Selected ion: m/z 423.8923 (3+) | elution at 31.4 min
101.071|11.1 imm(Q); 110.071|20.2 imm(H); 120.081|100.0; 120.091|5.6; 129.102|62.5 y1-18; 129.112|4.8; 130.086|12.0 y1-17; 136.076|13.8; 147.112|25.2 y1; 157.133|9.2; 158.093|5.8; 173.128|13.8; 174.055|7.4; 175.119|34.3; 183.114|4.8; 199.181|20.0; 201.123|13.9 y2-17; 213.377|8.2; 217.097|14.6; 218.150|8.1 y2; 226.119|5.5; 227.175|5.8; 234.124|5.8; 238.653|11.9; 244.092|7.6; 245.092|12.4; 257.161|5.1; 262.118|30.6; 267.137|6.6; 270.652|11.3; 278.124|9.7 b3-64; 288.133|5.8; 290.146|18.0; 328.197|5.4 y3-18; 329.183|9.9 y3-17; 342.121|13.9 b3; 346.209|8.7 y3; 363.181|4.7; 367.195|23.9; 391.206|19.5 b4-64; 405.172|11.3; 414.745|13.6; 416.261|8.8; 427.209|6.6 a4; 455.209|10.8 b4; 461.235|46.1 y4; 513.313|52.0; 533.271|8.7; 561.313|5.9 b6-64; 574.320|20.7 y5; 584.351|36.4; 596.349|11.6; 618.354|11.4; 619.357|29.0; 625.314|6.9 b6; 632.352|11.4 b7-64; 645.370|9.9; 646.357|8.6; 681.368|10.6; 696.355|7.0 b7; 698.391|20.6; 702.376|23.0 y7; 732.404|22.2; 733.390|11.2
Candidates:
* M[+15.9949]GHLLGAIDQAK (99%)
PTMs: oxidation on M1; Theoretical neutral mass: 1268.6547 Da; Backbone bonds with an ion: 9 of 11; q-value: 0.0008; Neutral mass: 1268.655 Da
Probable co-eluting peptide: FNAPQIR/2 at m/z 423.24, with y1 175.119, b2 262.118, y3 416.261, y4 513.313, y5 584.351, y6 698.391

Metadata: The biological source of the sample is Maribacter sp. MAR_2009_72. The sample: strain: MAR_2009_72 (DSM 29384); material: cells; medium: HaHa_100V with 0.3 g/L casamino acids; treatment: galactose; dose: 2 g/L; time: harvest at OD600 0.25. Digestion enzyme: trypsin. Instrument: Q Exactive HF; fragmentation: HCD.